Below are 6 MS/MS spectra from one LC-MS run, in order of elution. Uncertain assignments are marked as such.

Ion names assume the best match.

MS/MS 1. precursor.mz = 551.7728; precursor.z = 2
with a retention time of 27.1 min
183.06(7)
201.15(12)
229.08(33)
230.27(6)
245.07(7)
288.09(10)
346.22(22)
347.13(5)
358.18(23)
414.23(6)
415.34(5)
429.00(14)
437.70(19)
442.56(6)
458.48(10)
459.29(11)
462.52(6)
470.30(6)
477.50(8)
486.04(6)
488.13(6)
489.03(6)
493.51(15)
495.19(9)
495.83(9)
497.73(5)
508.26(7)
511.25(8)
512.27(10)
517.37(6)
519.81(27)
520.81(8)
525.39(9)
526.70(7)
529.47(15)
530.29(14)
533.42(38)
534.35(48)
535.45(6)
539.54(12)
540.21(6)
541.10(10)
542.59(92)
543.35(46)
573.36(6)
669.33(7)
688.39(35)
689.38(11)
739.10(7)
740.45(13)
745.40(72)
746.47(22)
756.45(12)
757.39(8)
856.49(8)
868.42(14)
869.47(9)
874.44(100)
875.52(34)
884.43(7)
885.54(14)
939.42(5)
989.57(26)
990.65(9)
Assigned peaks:
346.22  y4
459.29  y5 +L
573.36  y6 +N
688.39  y7 +N[Deamidated]
745.40  y8 +G
874.44  y9 +E
437.70  y9++
989.57  y10 +D
495.19  y10++
229.08  b2 +ID
358.18  b3 +E
757.39  b7
885.54  b9 +GA
856.49  y9-H2O
512.27  b5-H2O
868.42  b9-NH3
939.42  b10-NH3
201.15  a2 or y2-NH3
542.59  parent-H2O++
689.38  y7 iso1
746.47  y8 iso1
869.47  b9-NH3 iso1
875.52  y9 iso1
990.65  y10 iso1
Best hit: IDEGN[Deamidated]NLGAAK
Assignment confidence: good
Other candidates: IDEGNN[Deamidated]LGAAK (speculative)
Elemental formula: C45H75N13O19
Monoisotopic mass: 1101.5302 Da
Precursor error: +0.8 ppm
Residues whose order the peaks leave open: G8-A9, A10-K11

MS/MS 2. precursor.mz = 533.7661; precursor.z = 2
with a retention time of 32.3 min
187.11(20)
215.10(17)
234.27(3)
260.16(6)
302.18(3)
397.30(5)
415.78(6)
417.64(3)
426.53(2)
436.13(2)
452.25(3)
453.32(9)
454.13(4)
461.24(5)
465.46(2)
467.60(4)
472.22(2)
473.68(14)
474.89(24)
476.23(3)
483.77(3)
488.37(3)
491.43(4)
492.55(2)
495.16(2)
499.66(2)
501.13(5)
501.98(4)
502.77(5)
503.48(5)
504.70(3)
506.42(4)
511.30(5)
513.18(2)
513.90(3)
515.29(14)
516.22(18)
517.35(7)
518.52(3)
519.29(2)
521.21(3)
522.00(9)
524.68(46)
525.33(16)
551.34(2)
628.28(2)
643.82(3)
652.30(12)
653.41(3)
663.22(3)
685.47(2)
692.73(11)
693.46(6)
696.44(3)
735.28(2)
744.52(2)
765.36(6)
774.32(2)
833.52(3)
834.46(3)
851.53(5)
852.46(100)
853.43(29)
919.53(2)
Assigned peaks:
234.27  y2 +SK
436.13  y4 +SN[Deamidated]
652.30  y6 +TD
765.36  y7 +L
852.46  y8 +S
215.10  b2 +TI
302.18  b3 +S
516.22  b5 +LT
833.52  b8 +DSN[Deamidated]
397.30  b4-H2O
187.11  a2
524.68  parent-H2O++
517.35  b5 iso1
653.41  y6 iso1
853.43  y8 iso1
Best hit: TISLTDSN[Deamidated]SK
Assignment confidence: good
Elemental formula: C43H75N11O20
Monoisotopic mass: 1065.5190 Da
Precursor error: -1.3 ppm
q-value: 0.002
Residues whose order the peaks leave open: T1-I2, S7-N8, S9-K10

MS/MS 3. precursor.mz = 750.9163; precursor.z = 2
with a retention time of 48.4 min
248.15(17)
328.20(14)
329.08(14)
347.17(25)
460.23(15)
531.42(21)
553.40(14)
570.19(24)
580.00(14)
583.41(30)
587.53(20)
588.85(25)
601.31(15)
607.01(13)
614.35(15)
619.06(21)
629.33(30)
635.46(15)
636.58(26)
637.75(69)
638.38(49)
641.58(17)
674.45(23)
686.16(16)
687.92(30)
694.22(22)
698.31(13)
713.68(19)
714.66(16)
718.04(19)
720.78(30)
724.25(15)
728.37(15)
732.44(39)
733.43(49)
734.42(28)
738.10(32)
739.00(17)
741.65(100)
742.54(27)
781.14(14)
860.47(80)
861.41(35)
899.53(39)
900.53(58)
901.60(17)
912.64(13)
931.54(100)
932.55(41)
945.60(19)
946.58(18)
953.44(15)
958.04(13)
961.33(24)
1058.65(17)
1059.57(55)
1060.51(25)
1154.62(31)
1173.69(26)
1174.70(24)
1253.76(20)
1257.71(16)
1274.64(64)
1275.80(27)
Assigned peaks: nothing assigned
Best hit: no peptide assigned

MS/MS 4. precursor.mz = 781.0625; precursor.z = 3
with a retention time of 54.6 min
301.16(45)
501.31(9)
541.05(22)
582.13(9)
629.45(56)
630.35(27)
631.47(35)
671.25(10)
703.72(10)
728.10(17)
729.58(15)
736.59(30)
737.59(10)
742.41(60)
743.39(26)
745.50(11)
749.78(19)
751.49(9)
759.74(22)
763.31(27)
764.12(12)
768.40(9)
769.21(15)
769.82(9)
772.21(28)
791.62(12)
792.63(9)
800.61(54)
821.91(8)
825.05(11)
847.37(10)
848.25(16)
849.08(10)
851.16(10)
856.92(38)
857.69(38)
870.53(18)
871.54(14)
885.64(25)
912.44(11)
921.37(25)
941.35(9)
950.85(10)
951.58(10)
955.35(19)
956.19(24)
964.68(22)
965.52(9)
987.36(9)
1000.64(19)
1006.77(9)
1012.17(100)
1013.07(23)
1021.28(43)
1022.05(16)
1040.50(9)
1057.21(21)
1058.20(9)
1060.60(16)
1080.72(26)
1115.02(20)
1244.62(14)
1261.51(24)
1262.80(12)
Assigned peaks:
301.16  y3 +PGK
501.31  y5 +SI
629.45  y7 +GA
742.41  y8 +I
870.53  y9 +Q
1080.72  y11 +PL
541.05  y11++
729.58  y14++ +M[Oxidation]N[Deamidated]D
950.85  y18++
1000.64  y19++ +V
1115.02  y21++ +NN
1261.51  b11
631.47  b11++
736.59  b13++ +PL
800.61  b14++ +Q
856.92  b15++ +I
885.64  b16++ +G
964.68  b18++ +AS
1021.28  b19++ +I
1012.17  b19-H2O++
1060.60  b20-H2O++
630.35  y7 iso1
743.39  y8 iso1
Best hit: INNVEKADM[Oxidation]N[Deamidated]DPLQIGASIPGK
Assignment confidence: fair
Other candidates: IN[Deamidated]NVEKADM[Oxidation]NDPLQIGASIPGK (speculative); INN[Deamidated]VEKADM[Oxidation]NDPLQIGASIPGK (speculative)

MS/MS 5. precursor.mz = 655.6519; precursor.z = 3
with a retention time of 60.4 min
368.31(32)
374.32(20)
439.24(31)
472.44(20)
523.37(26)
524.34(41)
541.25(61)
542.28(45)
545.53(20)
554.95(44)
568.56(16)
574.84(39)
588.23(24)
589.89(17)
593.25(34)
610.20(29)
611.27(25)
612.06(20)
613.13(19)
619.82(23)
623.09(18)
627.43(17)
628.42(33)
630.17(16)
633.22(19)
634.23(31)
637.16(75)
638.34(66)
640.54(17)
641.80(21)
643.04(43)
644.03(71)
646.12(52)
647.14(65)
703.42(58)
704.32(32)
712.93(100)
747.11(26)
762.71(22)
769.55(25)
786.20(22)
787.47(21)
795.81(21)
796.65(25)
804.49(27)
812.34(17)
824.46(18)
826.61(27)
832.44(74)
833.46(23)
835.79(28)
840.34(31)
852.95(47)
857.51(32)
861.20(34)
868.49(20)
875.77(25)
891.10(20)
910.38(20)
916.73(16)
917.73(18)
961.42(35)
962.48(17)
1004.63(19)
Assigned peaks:
374.32  y3 +INK
588.23  y5 +DV
703.42  y6 +D
832.44  y7 +E
961.42  y8 +E
554.95  y9++ +F
712.93  y12++ +SNN[Deamidated]
769.55  y13++ +I
826.61  y14++ +N
628.42  b6
857.51  b8 +NN[Deamidated]
1004.63  b9 +F
747.11  b13++
796.65  b14++ +V
852.95  b15++ +I
523.37  b5-H2O
787.47  b14-H2O++
704.32  y6 iso1
833.46  y7 iso1
962.48  y8 iso1
Best hit: LTVNISNN[Deamidated]FEEDDVINK
Assignment confidence: fair
Other candidates: LTVNISN[Deamidated]NFEEDDVINK (speculative)

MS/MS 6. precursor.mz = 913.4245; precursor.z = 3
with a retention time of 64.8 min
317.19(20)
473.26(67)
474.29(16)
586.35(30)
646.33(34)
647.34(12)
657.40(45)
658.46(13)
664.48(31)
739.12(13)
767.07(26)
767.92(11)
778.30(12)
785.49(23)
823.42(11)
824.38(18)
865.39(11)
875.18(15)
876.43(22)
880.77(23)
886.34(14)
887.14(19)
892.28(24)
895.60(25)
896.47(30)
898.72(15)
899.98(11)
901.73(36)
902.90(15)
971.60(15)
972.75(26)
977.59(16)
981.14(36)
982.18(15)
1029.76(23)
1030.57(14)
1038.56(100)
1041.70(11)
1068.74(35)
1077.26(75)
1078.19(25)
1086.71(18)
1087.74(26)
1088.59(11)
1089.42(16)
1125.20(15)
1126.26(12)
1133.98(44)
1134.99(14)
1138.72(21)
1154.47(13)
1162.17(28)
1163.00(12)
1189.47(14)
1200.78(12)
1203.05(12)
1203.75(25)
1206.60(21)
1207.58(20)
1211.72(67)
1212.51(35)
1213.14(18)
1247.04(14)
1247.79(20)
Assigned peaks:
317.19  y3 +AAR
473.26  y5 +GV
586.35  y6 +L
657.40  y7 +A
785.49  y8 +Q
971.60  y9 +W
1086.71  y10 +D
767.07  y14++
823.42  y15++ +L
880.77  y16++ +N
981.14  y18++ +SN
1087.74  y20++ +VN
778.30  b7
865.39  b8 +S
1206.60  b11 +NNL
977.59  b17++
1041.70  b18++ +Q
1077.26  b19++ +A
1133.98  b20++ +L
1162.17  b21++ +G
1211.72  b22++ +V
1247.04  b23++ +A
646.33  b6-H2O
1189.47  b11-NH3
664.48  b6 or y12++
474.29  y5 iso1
647.34  b6-H2O iso1
658.46  y7 iso1
1207.58  b11 iso1
Best hit: N[Deamidated]GQYTVNSNNLGM[Oxidation]QNDWQALGVAAR
Assignment confidence: tentative
Other candidates: NGQYTVN[Deamidated]SNNLGM[Oxidation]QNDWQALGVAAR (speculative)

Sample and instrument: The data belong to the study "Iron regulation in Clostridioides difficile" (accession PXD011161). The sample was taken from Clostridioides difficile 050-P50-2011. Cells lysed by sonication in urea/thiourea/CHAPS buffer, acetone precipitation, SDS-PAGE with lanes cut into 10 slices, in-gel trypsin digestion; nanoLC (self-packed C18, 80 min acetic acid/acetonitrile gradient) on an Orbitrap Elite. Sample conditions: material: cells (cytoplasmic proteome); genotype: wild type; treatment: low iron; dose: 0.2 µM iron; time: exponential growth phase; medium: Clostridium difficile minimal medium (CDMM). The sample was digested using trypsin. The peptide ions were fragmented by CID; the mass spectrometer was LTQ Orbitrap Elite. Expect fragment mass errors of up to 0.5 m/z.